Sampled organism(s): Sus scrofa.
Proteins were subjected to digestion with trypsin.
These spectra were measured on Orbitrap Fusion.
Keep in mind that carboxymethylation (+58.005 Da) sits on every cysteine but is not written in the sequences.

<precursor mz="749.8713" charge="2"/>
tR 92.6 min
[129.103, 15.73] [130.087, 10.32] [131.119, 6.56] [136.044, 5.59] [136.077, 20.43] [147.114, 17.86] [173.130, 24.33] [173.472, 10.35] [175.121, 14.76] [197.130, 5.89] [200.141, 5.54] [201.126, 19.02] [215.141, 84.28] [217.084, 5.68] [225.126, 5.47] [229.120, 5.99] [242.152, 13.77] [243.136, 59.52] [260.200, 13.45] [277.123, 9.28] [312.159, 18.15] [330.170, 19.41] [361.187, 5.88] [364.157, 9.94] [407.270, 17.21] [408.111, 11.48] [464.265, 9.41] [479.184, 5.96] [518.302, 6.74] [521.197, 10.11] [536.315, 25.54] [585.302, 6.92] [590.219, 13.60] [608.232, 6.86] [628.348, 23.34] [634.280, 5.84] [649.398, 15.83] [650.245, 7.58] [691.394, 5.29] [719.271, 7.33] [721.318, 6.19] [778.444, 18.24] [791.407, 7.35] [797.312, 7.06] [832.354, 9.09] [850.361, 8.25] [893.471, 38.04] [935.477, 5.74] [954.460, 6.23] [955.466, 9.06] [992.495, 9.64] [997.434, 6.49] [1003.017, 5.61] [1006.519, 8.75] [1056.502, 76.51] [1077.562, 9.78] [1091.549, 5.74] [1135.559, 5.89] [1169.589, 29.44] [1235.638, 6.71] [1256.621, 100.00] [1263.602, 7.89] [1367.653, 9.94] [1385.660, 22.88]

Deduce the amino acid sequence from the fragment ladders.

Precursor m/z = 749.8713, charge = 2+, neutral mass = 1497.728 Da.

From the C-terminus, the y series, with water plus one proton (19.018) as its origin:
y1 147.114: +128.096 = K
y2 260.200: +113.086 = L/I
y3 407.270: +147.070 = F
y4 536.315: +129.045 = E
y5 649.398: +113.083 = L/I
y6 778.444: +129.046 = E
y7 893.471: +115.027 = D
y8 1056.502: +163.031 = M(+31.99)
y9 1169.589: +113.087 = L/I
y10 1256.621: +87.032 = S
y11 1385.660: +129.039 = E
Beyond the last y ion, up to the whole peptide (MH+): 113.08 = L/I

b series, read from the N-terminus, beginning at a proton (1.007):
b2 243.136: +242.129 = a gap (could be E + L/I, or K + N, in either order)
b3 330.170: +87.034 = S
b? 721.318: +391.148 = a stretch of undetermined residues
b? 850.361: +129.043 = E

Peptide: IESLM(diox)DEIEFLK | calculated mass: 1497.727 Da. The masses do not tell L from I, so that choice is not read from the ladders.

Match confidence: probable, 90%
Fragment matches:
| m/z | ion |
|---|---|
| 129.10 | y1-H2O |
| 130.09 | y1-NH3 |
| 147.11 | y1 |
| 173.13 | int. SL-CO |
| 201.13 | int. SL |
| 215.14 | a2 |
| 217.08 | int. ES |
| 225.13 | b2-H2O |
| 243.14 | b2 |
| 260.20 | y2 |
| 277.12 | int. LM(diox) |
| 312.16 | b3-H2O |
| 330.17 | b3 |
| 364.16 | int. SLM(diox) |
| 407.27 | y3 |
| 408.11 | int. M(diox)DE |
| 479.18 | int. SLM(diox)D |
| 518.30 | y4-H2O |
| 521.20 | int. LM(diox)DE |
| 536.32 | y4 |
| 585.30 | y9²⁺ |
| 649.40 | y5 |
| 721.32 | b6 |
| 778.44 | y6 |
| 832.35 | b7-H2O |
| 850.36 | b7 |
| 893.47 | y7 |
| 1056.50 | y8 |
| 1169.59 | y9 |
| 1256.62 | y10 |
| 1367.65 | y11-H2O |
| 1385.66 | y11 |